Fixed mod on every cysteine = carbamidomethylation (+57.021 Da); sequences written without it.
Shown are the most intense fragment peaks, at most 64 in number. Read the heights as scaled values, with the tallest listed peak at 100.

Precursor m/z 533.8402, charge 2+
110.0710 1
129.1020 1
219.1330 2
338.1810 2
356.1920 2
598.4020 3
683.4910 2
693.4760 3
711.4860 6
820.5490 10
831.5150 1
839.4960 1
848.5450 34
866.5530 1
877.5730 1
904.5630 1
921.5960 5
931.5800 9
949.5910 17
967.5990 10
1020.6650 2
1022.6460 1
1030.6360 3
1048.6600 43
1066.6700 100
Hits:
1. RILSKLHTV [very strong, 99%]
Modifications: none
Explained intensity: 76%
Backbone bonds with an ion: 4 of 8
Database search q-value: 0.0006
Observed mass: 1065.666 Da
Order not fixed by the main ion series: R1-K5
Peak identities: 1066.6700 -> prec; 848.5450 -> b7; 949.5910 -> b8; 820.5490 -> a7; 931.5800 -> b8-H2O; 711.4860 -> b6; 921.5960 -> a8; 693.4760 -> b6-H2O; 598.4020 -> b5; 356.1920 -> y3; 683.4910 -> a6; 338.1810 -> y3-H2O; 219.1330 -> y2; 831.5150 -> b7-NH3; 110.0710 -> imm H

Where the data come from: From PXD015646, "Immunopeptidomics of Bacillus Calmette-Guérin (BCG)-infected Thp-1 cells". Sample details: organism: Homo sapiens infected with Mycobacterium bovis BCG; strain: THP-1; material: macrophage-like cells (PMA-differentiated); treatment: infection with BCG-GFP; extract: HLA class I-bound peptides (W6/32 immunoprecipitation); fraction: pooled even HPLC fractions. The peptides were analyzed without enzymatic digestion. MS instrument: Orbitrap Fusion Lumos.